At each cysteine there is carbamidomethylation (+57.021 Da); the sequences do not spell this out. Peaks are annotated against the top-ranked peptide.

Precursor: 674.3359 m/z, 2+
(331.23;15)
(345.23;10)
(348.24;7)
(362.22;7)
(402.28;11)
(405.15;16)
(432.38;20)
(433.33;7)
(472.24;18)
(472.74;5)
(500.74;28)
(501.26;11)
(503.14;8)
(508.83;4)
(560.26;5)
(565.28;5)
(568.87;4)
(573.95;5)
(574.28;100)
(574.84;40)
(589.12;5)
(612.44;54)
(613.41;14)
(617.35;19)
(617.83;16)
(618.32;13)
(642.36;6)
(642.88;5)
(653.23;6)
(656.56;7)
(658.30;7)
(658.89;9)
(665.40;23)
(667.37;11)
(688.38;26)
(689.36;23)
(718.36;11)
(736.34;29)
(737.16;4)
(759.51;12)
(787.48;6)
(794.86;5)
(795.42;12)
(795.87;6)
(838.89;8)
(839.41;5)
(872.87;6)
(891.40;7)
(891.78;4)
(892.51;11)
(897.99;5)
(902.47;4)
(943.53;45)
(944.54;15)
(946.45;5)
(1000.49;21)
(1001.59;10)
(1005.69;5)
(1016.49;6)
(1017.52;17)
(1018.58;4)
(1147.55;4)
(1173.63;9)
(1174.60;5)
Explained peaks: 331.23: y3; 348.24: b3; 402.28: y4; 405.15: b4; 472.24: y9^2; 500.74: y10^2; 574.28: y11^2; 612.44: y6; 613.41: y6 isotope; 665.40: precursor-H2O^2; 718.36: b7-H2O; 736.34: b7; 737.16: b7 isotope; 759.51: y7; 943.53: y9; 944.54: y9 isotope; 946.45: b9; 1000.49: y10; 1001.59: y10 isotope; 1017.52: b10; 1018.58: b10 isotope; 1147.55: y11; 1173.63: b12; 1174.60: b12 isotope
Candidates, best first: {"AEFGPSM(ox)PLAGVR": "very strong"}
PTMs: oxidation on M7
Molecular formula: C59H94N16O18S
Monoisotopic mass: 1346.6653 Da
Precursor mass error: -5.9 ppm
Share of listed intensity explained: 56%
Cleavages seen: 8 of 12
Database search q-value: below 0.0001
Neutral mass: 1346.657 Da

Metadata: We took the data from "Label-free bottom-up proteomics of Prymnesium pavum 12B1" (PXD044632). The sample is from Prymnesium parvum. The sample: strain: 12B1; material: lyophilized cell pellet; extract: tryptic peptides (urea/SDS lysate). Digestion was done with trypsin. Spectra from Orbitrap Fusion, fragmentation method CID. Fragment tolerance: 0.5 m/z.